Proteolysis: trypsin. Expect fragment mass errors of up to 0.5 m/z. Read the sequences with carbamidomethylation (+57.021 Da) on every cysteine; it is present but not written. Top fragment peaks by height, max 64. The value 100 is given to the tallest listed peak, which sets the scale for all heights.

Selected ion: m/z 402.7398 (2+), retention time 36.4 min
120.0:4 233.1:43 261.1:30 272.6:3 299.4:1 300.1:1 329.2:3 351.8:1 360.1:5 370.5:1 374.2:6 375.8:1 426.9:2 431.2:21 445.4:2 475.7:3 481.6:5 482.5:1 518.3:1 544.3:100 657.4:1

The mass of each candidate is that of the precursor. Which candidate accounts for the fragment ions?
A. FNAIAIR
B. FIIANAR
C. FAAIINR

Option B: FIIANAR.

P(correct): 99%
Matched peaks: 544.3 y(5)+ | 233.1 a(2)+ | 261.1 b(2)+ | 431.2 y(4)+ | 374.2 b(3)+ | 360.1 y(3)+ | 329.2 y(6)++ | 272.6 y(5)++